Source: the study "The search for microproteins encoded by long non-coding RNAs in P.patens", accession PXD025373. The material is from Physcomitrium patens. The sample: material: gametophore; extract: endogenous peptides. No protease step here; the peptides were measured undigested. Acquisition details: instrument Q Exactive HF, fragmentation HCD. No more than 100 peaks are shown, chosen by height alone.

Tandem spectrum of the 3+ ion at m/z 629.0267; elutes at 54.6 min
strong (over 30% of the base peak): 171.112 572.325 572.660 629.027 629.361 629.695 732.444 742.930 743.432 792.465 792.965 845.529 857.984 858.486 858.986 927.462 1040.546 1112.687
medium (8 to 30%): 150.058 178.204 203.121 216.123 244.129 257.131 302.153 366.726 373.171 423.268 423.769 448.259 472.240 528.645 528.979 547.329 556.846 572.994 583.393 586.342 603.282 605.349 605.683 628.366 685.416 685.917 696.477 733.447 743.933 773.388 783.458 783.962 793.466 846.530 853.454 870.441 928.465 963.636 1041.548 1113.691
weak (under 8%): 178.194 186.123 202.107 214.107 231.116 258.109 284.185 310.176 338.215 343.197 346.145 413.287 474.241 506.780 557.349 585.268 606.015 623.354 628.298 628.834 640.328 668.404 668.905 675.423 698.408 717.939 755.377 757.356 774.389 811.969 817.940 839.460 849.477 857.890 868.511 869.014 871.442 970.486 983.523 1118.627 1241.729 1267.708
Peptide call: AVMVDKEPGIIGKVKGLM (confidence 0.99)
Molecular formula: C84H149N21O23S2
Theoretical neutral mass: 1884.0577 Da
Explained intensity: 86%
Backbone bonds with an ion: 17 of 17
From protein: Uncharacterized protein (PHYPA_016527, A9SRN3)
Residues: 36-53
Protein's organism: Physcomitrium patens
Neutral mass: 1884.058 Da
Matched peaks: 629.03 [p+++] | 857.98 [y16++] | 629.36 [p+++ M+1] | 858.49 [y16++ M+1] | 572.33 [y16+++] | 732.44 [y7] | 1112.69 [y11] | 792.47 [y15++] | 572.66 [y16+++ M+1] | 629.70 [p+++ M+2] | 742.93 [y14++] | 171.11 [b2] | 1040.55 [b10] | 792.97 [y15++ M+1] | 845.53 [y8] | 743.43 [y14++ M+1] | 927.46 [b9] | 858.99 [y16++ M+2] | 1113.69 [y11 M+1] | 302.15 [b3] | 423.27 [y8++] | 556.85 [y11++] | 783.46 [b15++] | 1041.55 [b10 M+1] | 870.44 [b8] | 783.96 [b15++ M+1] | 685.42 [y13++] | 733.45 [y7 M+1] | 846.53 [y8 M+1] | 773.39 [b7] | 572.99 [y16+++ M+2] | 928.47 [b9 M+1] | 685.92 [y13++ M+1] | 150.06 [y1] | 547.33 [y5] | 793.47 [y15++ M+2] | 366.73 [y7++] | 605.68 [y17+++ M+1] | 472.24 [int(VDKE)] | 528.65 [y15+++] | 448.26 [y4] | 203.12 [int(VM-CO)] | 605.35 [y17+++] | 743.93 [y14++ M+2] | 216.12 [y4-NH3++] | 423.77 [y8++ M+1] | 528.98 [y15+++ M+1] | 373.17 [int(DKE)] | 244.13 [int(DK)] | 868.51 [b17++] | 1241.73 [y12] | 557.35 [y11++ M+1] | 231.12 [int(VM)] | 675.42 [y6] | 346.15 [int(MVD)] | 871.44 [b8 M+1] | 186.12 [int(GK)] | 849.48 [y16-NH3++] | 623.35 [p-NH3+++] | 869.01 [b17++ M+1] | 338.22 [y6++] | 606.02 [y17+++ M+2] | 474.24 [int(MVDK)] | 343.20 [int(VDK)] | 413.29 [int(GKVK)] | 811.97 [b16++] | 755.38 [b7-H2O] | 774.39 [b7 M+1]